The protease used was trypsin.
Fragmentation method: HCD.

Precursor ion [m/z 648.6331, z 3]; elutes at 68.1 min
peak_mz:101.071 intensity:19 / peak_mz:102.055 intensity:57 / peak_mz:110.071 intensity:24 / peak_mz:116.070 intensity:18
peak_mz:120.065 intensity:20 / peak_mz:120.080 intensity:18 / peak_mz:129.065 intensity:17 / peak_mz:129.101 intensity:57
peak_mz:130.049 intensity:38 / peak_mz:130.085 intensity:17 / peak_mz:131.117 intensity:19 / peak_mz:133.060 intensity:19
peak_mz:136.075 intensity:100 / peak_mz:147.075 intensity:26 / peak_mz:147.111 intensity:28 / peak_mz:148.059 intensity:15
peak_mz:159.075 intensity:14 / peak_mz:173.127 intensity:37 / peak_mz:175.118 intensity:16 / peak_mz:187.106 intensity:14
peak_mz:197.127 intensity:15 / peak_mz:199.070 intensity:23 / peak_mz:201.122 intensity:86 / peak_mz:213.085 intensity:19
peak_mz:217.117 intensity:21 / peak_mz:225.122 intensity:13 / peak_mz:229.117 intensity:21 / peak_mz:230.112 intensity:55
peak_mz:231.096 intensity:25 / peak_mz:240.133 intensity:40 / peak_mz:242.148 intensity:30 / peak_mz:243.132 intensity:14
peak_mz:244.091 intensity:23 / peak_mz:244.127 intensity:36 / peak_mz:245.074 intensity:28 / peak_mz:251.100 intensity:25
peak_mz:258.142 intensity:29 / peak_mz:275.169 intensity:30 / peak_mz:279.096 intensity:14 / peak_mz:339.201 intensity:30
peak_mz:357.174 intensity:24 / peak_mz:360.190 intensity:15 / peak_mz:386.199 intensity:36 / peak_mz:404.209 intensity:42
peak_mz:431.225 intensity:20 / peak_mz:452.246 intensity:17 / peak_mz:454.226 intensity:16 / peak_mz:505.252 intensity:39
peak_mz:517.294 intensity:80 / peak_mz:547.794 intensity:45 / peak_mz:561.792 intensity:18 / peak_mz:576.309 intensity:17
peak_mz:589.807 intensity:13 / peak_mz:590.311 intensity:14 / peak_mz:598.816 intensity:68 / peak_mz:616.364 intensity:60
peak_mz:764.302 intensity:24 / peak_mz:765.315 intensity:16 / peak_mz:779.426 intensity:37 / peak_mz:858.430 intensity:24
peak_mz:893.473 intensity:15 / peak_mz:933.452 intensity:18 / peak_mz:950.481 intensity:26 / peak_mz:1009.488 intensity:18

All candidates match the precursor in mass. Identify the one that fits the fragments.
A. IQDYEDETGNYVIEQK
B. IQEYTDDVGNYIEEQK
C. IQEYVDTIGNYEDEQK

A fits best.

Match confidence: 99%
Assigned peaks:
101.071: imm. Q
102.055: imm. E
129.101: y1-H2O+
130.085: y1-NH3+
136.075: imm. Y
147.111: y1+
225.122: b2-NH3+
242.148: b2+
258.142: y2-NH3+
275.169: y2+
357.174: b3+
386.199: y3-H2O+
404.209: y3+
517.294: y4+
616.364: y5+
764.302: b6+
779.426: y6+
893.473: y7+
933.452: y8-NH3+
950.481: y8+